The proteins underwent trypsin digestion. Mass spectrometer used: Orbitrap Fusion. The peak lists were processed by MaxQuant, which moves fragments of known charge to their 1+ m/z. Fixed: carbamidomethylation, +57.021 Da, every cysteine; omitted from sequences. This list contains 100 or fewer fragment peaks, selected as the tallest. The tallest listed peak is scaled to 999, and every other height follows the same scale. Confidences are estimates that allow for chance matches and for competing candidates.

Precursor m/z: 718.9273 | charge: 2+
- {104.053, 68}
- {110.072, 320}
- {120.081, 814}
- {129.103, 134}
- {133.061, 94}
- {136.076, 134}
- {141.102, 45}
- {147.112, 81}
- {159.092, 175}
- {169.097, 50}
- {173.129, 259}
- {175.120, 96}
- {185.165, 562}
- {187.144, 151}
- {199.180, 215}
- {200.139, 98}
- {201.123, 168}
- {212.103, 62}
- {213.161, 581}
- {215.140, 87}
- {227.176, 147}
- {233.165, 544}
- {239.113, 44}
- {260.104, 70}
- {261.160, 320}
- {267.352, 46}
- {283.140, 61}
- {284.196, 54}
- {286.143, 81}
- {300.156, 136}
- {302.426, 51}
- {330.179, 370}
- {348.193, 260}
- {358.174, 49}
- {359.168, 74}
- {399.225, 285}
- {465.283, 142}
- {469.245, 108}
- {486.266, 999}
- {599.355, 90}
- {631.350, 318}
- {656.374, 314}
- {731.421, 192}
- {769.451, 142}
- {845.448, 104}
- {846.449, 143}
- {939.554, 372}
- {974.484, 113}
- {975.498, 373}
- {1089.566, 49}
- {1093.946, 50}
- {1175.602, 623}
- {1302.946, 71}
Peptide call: VLADVGLLGLPNAGK
Confidence: 99%
Explained intensity: 36%
Bond coverage: 9 of 14
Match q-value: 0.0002
Observed mass: 1435.840 Da
Stretches of unproven order: V1-L2, G6-L7, P11-G14
Ions assigned:
  129.103 y1-18
  147.112 y1
  185.165 a2
  213.161 b2
  283.140 internal PNA
  284.196 b3
  300.156 internal LAD
  399.225 b4
  469.245 y5-17
  486.266 y5
  599.355 y6
  656.374 y7
  769.451 y8
  939.554 y10